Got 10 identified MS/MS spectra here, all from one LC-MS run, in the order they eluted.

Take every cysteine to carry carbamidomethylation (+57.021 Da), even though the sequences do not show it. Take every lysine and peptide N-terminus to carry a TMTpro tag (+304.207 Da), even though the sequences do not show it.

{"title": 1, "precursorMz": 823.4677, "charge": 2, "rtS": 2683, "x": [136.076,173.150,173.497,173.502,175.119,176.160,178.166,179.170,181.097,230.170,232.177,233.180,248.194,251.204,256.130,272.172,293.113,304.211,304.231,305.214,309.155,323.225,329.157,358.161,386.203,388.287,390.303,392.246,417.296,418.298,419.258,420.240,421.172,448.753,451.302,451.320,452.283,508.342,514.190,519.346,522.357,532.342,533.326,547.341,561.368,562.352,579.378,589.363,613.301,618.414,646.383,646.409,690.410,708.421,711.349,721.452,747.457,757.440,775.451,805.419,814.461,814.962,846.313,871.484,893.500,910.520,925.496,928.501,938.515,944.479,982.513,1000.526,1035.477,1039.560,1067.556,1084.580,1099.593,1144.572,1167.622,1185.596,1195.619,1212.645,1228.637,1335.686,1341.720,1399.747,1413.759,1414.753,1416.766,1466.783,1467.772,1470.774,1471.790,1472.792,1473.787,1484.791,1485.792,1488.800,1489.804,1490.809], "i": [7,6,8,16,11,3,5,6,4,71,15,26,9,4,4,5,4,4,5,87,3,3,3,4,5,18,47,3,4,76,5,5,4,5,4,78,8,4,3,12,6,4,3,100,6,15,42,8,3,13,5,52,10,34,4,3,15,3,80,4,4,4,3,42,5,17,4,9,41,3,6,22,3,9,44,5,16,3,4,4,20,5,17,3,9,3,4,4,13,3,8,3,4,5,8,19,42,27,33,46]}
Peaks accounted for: {"y(1)": 451.32, "y(2)": 579.38, "y(3)": 708.42, "y(4)": 871.48, "y(5)": 1000.53, "y(6)": 1099.59, "y(7)": 1228.64, "b(1)": 418.30, "b(2)": 547.34, "b(3)": 646.41, "b(4)": 775.45, "b(5)": 938.52, "b(6)": 1067.56, "b(7)": 1195.62, "y(2)-H2O": 561.37, "y(2)-NH3": 562.35, "y(3)-H2O": 690.41, "y(5)-H2O": 982.51, "b(4)-H2O": 757.44, "a(1)": 390.30, "a(2)": 519.35, "a(3)": 618.41, "a(4)": 747.46, "a(5)": 910.52, "a(6)": 1039.56, "a(7)": 1167.62, "precursor-H2O^2": 814.46, "precursor-NH3^2": 814.96, "int. EY": 293.11, "int. EVE": 358.16, "int. YEQ": 421.17, "immonium Y": 136.08, "intact tag": 305.21}
ID: LEVEYEQK, 99%
Matched intensity: 61%
Bonds covered: 7 of 7
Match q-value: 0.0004
From protein: WW domain-binding protein 11 (Wbp11, Q5PQQ2)
Observed mass: 1644.921 Da

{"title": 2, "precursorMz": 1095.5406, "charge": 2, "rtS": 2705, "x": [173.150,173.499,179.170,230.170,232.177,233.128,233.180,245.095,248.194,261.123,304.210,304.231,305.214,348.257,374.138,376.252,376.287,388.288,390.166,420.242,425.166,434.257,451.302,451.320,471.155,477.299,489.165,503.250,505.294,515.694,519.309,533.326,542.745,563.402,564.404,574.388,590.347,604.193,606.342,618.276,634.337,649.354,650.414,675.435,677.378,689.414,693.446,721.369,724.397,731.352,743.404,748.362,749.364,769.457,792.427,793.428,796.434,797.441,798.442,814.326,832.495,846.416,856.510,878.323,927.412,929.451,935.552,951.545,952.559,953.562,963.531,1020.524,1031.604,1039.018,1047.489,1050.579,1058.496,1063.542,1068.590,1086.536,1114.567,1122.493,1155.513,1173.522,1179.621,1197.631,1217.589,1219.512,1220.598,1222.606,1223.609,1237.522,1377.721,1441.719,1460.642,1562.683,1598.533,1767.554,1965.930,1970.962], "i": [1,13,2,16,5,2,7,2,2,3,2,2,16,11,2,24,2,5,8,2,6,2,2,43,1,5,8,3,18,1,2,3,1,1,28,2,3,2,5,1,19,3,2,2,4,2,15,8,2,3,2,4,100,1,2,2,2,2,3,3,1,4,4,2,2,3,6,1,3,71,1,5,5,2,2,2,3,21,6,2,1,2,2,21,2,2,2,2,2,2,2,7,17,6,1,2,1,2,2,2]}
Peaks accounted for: {"y(1)": 451.32, "y(2)": 564.40, "y(3)": 693.45, "y(4)": 856.51, "y(5)": 953.56, "y(6)": 1068.59, "y(7)": 1197.63, "y(9)": 1441.72, "y(9)^2": 721.37, "b(1)": 376.25, "b(2)": 505.29, "b(3)": 634.34, "b(4)": 749.36, "b(5)": 846.42, "b(7)": 1122.49, "b(8)": 1237.52, "y(3)-H2O": 675.44, "y(5)-H2O": 935.55, "y(6)-H2O": 1050.58, "y(7)-H2O": 1179.62, "y(9)-CH4SO": 1377.72, "b(4)-H2O": 731.35, "b(6)-CH4SO": 929.45, "b(7)-CH4SO": 1058.50, "b(8)-CH4SO": 1173.52, "b(8)-H2O": 1219.51, "b(11)-CH4SO": 1562.68, "a(1)": 348.26, "a(2)": 477.30, "a(3)": 606.34, "precursor-CH4SO^2": 1063.54, "precursor-H2O^2": 1086.54, "int. PY-CO": 233.13, "int. PM[Oxidation]": 245.10, "int. PY": 261.12, "int. PM[Oxidation]E": 374.14, "int. PYE": 390.17, "int. EDPM[Oxidation]": 489.17, "int. PYEL": 503.25, "intact tag": 305.21}
ID: AEEDPM[Oxidation]EDPYELK, 99%
Matched intensity: 76%
Bonds covered: 12 of 12
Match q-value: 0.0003
From protein: Piccolo (presynaptic cytomatrix protein) (Pclo, F1M7V4)
Observed mass: 2189.067 Da

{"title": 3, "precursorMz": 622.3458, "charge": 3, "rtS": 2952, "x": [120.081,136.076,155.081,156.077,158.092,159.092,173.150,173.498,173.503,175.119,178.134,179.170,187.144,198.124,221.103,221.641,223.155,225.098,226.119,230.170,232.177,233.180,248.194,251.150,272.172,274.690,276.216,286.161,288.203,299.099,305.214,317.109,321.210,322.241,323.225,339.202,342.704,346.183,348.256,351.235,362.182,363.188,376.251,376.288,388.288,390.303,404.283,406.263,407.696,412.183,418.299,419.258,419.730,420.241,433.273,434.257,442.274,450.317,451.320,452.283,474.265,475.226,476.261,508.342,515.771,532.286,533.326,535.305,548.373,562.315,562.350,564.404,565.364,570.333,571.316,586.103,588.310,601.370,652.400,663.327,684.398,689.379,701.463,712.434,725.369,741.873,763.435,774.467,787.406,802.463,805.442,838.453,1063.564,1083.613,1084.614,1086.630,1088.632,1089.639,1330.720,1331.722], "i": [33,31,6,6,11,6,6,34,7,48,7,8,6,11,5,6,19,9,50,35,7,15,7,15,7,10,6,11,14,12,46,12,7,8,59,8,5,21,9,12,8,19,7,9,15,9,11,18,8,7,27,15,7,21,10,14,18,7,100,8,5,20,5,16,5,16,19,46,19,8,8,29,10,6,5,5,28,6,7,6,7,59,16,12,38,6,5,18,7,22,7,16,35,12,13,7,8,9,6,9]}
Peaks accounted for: {"y(1)": 175.12, "y(3)": 346.18, "y(4)": 475.23, "y(5)": 588.31, "y(6)": 725.37, "y(6)^2": 363.19, "y(7)": 838.45, "y(7)^2": 419.73, "y(9)": 1063.56, "y(9)^2": 532.29, "y(12)": 1330.72, "b(1)": 406.26, "b(2)": 535.31, "b(4)": 689.38, "b(5)": 802.46, "y(1)-NH3": 158.09, "a(5)": 774.47, "int. LPQ": 339.20, "int. LPQI": 452.28, "int. PQIH": 476.26, "intact tag": 305.21, "y(12) iso1": 1331.72}
ID: TEPGLPQIHLEGNR, 99%
Matched intensity: 32%
Bonds covered: 10 of 13
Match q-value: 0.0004
From protein: Sidekick cell adhesion molecule 1 (Sdk1, A0A8I6A427)
Observed mass: 1864.016 Da

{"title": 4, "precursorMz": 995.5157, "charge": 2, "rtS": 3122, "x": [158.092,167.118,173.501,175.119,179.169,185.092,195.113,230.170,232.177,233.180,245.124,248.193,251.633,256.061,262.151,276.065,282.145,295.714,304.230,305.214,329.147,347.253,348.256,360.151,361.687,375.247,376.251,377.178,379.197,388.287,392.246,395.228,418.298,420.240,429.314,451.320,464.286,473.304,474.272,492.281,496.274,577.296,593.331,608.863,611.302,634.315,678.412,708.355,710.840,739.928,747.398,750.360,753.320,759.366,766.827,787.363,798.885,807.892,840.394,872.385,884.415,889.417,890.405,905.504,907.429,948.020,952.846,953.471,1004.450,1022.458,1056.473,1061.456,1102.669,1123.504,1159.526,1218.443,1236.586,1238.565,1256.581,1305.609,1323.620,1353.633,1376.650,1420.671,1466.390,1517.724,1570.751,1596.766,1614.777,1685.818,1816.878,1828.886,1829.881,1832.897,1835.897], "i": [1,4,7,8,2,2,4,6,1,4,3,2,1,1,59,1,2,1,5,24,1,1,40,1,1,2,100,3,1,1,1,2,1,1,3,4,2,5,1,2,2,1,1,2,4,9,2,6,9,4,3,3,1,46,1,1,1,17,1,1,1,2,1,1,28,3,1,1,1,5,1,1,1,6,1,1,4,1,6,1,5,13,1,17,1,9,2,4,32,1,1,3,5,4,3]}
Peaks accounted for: {"y(1)": 175.12, "y(2)": 262.15, "y(3)": 377.18, "y(5)": 577.30, "y(6)": 634.32, "y(7)": 747.40, "y(8)": 907.43, "y(9)": 1022.46, "y(10)": 1123.50, "y(11)": 1236.59, "y(12)": 1323.62, "y(13)": 1420.67, "y(13)^2": 710.84, "y(14)": 1517.72, "y(14)^2": 759.37, "y(15)": 1614.78, "y(15)^2": 807.89, "b(1)": 376.25, "b(2)": 473.30, "y(1)-NH3": 158.09, "y(2)-NH3": 245.12, "y(3)-NH3": 360.15, "y(8)-H2O": 889.42, "y(8)-NH3": 890.41, "y(9)-H2O": 1004.45, "y(12)-H2O": 1305.61, "y(14)-H2O^2": 750.36, "y(15)-H2O": 1596.77, "y(15)-H2O^2": 798.89, "a(1)": 348.26, "int. PP-CO": 167.12, "int. PS": 185.09, "int. PP": 195.11, "int. DC": 276.07, "int. PPS": 282.15, "int. PPPS": 379.20, "int. PPSL": 395.23, "int. PPPSL": 492.28, "int. PPSLT": 496.27, "int. PPPSLT": 593.33, "int. PPSLTD": 611.30, "intact tag": 305.21}
ID: APPPSLTDCIGTVDSR, 99%
Matched intensity: 79%
Bonds covered: 14 of 15
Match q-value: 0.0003
From protein: Charged multivesicular body protein 5 (Chmp5, Q4QQV8)
Observed mass: 1989.017 Da

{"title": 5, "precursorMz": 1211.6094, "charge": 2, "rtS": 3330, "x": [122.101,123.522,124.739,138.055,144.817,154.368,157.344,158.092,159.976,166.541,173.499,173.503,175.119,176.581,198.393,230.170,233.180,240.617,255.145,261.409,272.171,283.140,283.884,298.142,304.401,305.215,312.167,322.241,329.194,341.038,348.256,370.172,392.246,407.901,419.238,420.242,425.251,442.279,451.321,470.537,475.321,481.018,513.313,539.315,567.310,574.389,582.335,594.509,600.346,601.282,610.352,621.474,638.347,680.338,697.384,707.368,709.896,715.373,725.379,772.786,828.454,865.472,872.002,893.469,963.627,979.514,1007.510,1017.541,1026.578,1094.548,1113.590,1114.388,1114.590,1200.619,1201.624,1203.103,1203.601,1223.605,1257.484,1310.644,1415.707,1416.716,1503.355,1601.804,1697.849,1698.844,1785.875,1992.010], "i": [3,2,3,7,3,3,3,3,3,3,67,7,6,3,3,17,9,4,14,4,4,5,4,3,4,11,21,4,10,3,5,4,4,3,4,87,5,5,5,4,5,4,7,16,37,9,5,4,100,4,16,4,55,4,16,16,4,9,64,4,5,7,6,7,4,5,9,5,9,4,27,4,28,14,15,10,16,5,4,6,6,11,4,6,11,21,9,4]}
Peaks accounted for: {"y(1)": 175.12, "y(2)": 272.17, "y(3)": 329.19, "y(4)": 442.28, "y(5)": 513.31, "y(6)": 600.35, "y(7)": 715.37, "y(8)": 828.45, "y(11)": 1113.59, "y(12)": 1200.62, "y(14)": 1415.71, "y(17)": 1697.85, "b(1)": 420.24, "b(2)": 567.31, "b(3)": 638.35, "b(4)": 725.38, "b(6)": 893.47, "b(7)": 1007.51, "b(8)": 1094.55, "y(1)-NH3": 158.09, "y(2)-NH3": 255.15, "y(3)-NH3": 312.17, "y(4)-NH3": 425.25, "y(6)-H2O": 582.34, "b(4)-H2O": 707.37, "a(1)": 392.25, "a(2)": 539.32, "a(3)": 610.35, "a(4)": 697.38, "a(6)": 865.47, "a(7)": 979.51, "precursor-NH3^2": 1203.10, "int. PAN": 283.14, "int. SPAN": 370.17, "int. PSTLDS": 601.28, "intact tag": 305.22, "y(11) iso1": 1114.59, "y(12) iso1": 1201.62, "precursor-NH3^2 iso1": 1203.60, "y(17) iso1": 1698.84}
ID: DFASPANSQSPSTLDSALGPR, 99%
Matched intensity: 71%
Bonds covered: 17 of 20
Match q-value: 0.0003
From protein: 5-azacytidine induced gene 1 (Predicted), isoform CRA_a (Cep131, A6HLA8)
Observed mass: 2421.204 Da

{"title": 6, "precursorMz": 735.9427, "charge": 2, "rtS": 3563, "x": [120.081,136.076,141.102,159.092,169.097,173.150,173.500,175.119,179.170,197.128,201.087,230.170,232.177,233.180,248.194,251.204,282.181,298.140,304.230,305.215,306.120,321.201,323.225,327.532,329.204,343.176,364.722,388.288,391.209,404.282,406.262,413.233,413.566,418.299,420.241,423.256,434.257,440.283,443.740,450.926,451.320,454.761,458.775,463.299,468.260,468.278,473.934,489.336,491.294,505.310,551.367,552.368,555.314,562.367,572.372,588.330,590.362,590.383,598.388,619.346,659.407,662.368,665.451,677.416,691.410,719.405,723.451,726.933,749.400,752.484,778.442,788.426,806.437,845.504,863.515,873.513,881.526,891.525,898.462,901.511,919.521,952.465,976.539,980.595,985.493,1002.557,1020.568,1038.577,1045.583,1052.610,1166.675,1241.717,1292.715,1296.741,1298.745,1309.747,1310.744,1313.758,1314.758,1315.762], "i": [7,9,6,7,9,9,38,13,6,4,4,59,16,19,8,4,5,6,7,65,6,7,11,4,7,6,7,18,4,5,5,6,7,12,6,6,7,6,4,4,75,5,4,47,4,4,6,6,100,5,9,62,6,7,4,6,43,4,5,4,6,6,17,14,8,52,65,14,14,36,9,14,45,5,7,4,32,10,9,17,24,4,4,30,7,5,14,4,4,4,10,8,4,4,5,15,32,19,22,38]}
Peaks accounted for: {"y(1)": 451.32, "y(2)": 552.37, "y(3)": 665.45, "y(4)": 752.48, "y(5)": 881.53, "y(6)": 980.60, "b(1)": 491.29, "b(2)": 590.36, "b(3)": 719.41, "b(4)": 806.44, "b(5)": 919.52, "b(6)": 1020.57, "y(5)-H2O": 863.52, "b(4)-H2O": 788.43, "b(5)-H2O": 901.51, "b(6)-H2O": 1002.56, "a(1)": 463.30, "a(2)": 562.37, "a(3)": 691.41, "a(4)": 778.44, "a(5)": 891.53, "precursor-H2O^2": 726.93, "immonium W": 159.09, "intact tag": 305.22}
ID: WVESITK, 99%
Matched intensity: 50%
Bonds covered: 6 of 6
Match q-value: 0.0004
From protein: Son of sevenless homolog 1 (Drosophila) (Sos1, A6H9Q3)
Observed mass: 1469.871 Da

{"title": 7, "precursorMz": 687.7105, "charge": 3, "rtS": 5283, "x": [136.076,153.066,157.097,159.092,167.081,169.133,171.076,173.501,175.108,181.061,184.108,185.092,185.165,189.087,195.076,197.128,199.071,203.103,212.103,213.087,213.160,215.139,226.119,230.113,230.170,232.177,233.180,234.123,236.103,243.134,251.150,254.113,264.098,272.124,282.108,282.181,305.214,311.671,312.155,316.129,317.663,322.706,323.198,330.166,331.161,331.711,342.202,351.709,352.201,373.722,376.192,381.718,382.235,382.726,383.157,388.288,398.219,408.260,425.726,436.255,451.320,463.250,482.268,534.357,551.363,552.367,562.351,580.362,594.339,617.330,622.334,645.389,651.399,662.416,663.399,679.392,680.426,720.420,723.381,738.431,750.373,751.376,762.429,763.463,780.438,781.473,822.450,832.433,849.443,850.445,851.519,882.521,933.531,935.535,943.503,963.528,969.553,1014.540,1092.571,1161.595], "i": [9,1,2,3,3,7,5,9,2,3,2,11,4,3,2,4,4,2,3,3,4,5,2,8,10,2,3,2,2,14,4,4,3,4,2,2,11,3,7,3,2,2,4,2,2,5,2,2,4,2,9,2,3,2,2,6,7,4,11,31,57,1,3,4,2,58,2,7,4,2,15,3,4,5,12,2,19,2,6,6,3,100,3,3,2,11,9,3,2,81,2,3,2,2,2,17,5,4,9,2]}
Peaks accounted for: {"y(1)": 451.32, "y(2)": 552.37, "y(3)": 680.43, "y(4)": 781.47, "y(5)": 882.52, "y(6)": 969.55, "b(1)": 436.26, "b(2)": 622.33, "b(3)": 751.38, "b(4)": 850.45, "b(5)": 963.53, "b(6)": 1092.57, "y(2)-H2O": 534.36, "y(3)-H2O": 662.42, "y(3)-NH3": 663.40, "y(3)-H2O^2": 331.71, "y(4)-H2O": 763.46, "y(4)-H2O^2": 382.24, "y(4)-NH3^2": 382.73, "b(4)-H2O": 832.43, "b(7)-H2O": 1161.60, "a(1)": 408.26, "a(2)": 594.34, "a(3)": 723.38, "a(4)": 822.45, "a(5)": 935.54, "int. ST-H2O": 171.08, "int. TT-CO": 175.11, "int. TT-H2O": 185.09, "int. VL-CO": 185.17, "int. ST": 189.09, "int. TT": 203.10, "int. TQ-H2O": 212.10, "int. VL": 213.16, "int. LE-CO": 215.14, "int. TQ": 230.11, "int. LE": 243.13, "int. LES-H2O": 312.16, "int. WE": 316.13, "int. LES": 330.17, "int. TTQ": 331.16, "int. EVL": 342.20, "immonium W": 159.09, "intact tag": 305.21}
ID: MWEVLESTTQTK, 99%
Matched intensity: 74%
Bonds covered: 11 of 11
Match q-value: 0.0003
From protein: Spectrin beta chain (Sptbn1, A6JQC5)
Observed mass: 2060.110 Da

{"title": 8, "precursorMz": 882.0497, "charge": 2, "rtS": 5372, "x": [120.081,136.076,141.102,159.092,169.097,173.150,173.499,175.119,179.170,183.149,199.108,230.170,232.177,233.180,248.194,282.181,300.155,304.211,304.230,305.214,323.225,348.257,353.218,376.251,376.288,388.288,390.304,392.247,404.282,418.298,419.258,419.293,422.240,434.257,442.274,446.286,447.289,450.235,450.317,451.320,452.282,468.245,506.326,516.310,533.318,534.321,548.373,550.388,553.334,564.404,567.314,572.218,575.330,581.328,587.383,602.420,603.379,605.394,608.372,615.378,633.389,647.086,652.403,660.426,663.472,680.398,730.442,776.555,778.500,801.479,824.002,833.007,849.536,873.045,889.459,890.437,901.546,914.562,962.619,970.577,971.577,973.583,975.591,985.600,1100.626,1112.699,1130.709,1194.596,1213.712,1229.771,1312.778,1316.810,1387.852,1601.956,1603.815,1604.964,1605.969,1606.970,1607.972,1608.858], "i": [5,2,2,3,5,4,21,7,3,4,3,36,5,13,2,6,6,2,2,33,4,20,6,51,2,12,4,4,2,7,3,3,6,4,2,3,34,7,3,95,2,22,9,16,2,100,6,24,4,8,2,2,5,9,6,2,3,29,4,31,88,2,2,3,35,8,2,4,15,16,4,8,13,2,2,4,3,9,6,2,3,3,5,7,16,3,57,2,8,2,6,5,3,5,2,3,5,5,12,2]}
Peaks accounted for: {"y(1)": 451.32, "y(2)": 550.39, "y(3)": 663.47, "y(4)": 778.50, "y(5)": 849.54, "y(6)": 962.62, "y(8)": 1130.71, "y(9)": 1229.77, "y(10)": 1316.81, "y(11)": 1387.85, "b(1)": 376.25, "b(2)": 447.29, "b(3)": 534.32, "b(4)": 633.39, "b(5)": 730.44, "b(6)": 801.48, "b(7)": 914.56, "b(8)": 985.60, "b(9)": 1100.63, "b(10)": 1213.71, "b(11)": 1312.78, "y(8)-H2O": 1112.70, "b(3)-H2O": 516.31, "b(4)-H2O": 615.38, "a(1)": 348.26, "a(2)": 419.29, "a(3)": 506.33, "a(4)": 605.39, "precursor-H2O^2": 873.05, "int. PA-CO": 141.10, "int. PA": 169.10, "int. PAL": 282.18, "int. LAD": 300.16, "int. PALA": 353.22, "int. PALAD": 468.25, "int. PALADL": 581.33, "intact tag": 305.21}
ID: AASVPALADLVK, 99%
Matched intensity: 72%
Bonds covered: 11 of 11
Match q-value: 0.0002
Observed mass: 1762.085 Da

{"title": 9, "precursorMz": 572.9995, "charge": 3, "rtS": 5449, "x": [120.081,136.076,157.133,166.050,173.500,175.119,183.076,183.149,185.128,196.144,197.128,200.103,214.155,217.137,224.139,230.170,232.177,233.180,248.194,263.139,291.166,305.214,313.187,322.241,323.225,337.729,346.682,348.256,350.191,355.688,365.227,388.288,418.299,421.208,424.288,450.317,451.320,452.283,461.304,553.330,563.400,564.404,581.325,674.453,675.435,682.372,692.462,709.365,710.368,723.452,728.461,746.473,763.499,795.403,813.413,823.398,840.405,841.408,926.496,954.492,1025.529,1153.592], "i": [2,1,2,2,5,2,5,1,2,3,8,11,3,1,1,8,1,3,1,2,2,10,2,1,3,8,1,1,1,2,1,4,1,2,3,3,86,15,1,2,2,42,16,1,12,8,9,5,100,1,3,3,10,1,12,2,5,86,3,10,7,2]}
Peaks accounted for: {"y(1)": 451.32, "y(2)": 564.40, "y(3)": 692.46, "y(4)": 763.50, "b(1)": 452.28, "b(2)": 581.33, "b(3)": 710.37, "b(4)": 841.41, "b(5)": 954.49, "b(6)": 1025.53, "b(7)": 1153.59, "y(3)-H2O": 674.45, "y(3)-NH3": 675.44, "y(4)-NH3": 746.47, "b(4)-H2O": 823.40, "a(1)": 424.29, "a(2)": 553.33, "a(3)": 682.37, "a(4)": 813.41, "a(5)": 926.50, "int. IA-CO": 157.13, "int. IA": 185.13, "int. AQ": 200.10, "int. IAQ": 313.19, "immonium F": 120.08, "intact tag": 305.21}
ID: FEEMIAQIK, 99%
Matched intensity: 83%
Bonds covered: 8 of 8
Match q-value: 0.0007
From protein: T-complex protein 1 subunit epsilon (Cct5, Q68FQ0)
Observed mass: 1715.977 Da

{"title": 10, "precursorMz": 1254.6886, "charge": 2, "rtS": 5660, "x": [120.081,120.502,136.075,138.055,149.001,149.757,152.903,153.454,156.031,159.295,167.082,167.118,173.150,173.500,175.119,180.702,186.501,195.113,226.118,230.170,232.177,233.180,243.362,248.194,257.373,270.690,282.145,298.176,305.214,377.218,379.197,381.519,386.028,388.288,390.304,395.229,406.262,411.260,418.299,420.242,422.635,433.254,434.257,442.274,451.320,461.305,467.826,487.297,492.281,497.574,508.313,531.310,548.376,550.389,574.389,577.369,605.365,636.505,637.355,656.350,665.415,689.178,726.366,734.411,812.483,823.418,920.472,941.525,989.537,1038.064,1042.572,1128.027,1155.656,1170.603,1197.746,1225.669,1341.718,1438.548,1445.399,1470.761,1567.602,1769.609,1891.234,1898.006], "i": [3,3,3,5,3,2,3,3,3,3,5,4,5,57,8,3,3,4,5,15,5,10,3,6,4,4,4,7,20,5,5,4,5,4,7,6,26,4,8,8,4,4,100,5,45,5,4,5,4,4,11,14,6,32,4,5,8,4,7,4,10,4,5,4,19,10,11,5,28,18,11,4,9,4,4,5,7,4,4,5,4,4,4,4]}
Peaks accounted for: {"y(1)": 451.32, "y(2)": 550.39, "y(3)": 665.42, "y(4)": 812.48, "y(5)": 941.53, "y(6)": 1042.57, "y(7)": 1155.66, "y(9)": 1341.72, "y(10)": 1470.76, "y(15)^2": 989.54, "y(16)^2": 1038.06, "b(1)": 434.26, "b(2)": 531.31, "a(1)": 406.26, "int. PP-CO": 167.12, "int. PP": 195.11, "int. PPS": 282.15, "int. PSL": 298.18, "int. PPPS": 379.20, "int. PPSL": 395.23, "int. PSLL": 411.26, "int. PPPSL": 492.28, "int. PPSLL": 508.31, "int. PPPSLL": 605.37, "int. PPSLLE": 637.36, "immonium F": 120.08, "intact tag": 305.21}
ID: EPPPSLLEADLTEFDVK, 99%
Matched intensity: 56%
Bonds covered: 11 of 16
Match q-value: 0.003
From protein: Patatin-like phospholipase domain-containing protein 7 (Pnpla7, Q5BK26)
Observed mass: 2507.363 Da

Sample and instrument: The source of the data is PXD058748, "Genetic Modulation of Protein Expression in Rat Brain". Sampled organism(s): Rattus norvegicus. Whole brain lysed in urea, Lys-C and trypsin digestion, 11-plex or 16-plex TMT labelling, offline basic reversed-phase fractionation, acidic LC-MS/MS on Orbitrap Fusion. The protease here was trypsin. Which instrument and fragmentation? Orbitrap Fusion and HCD.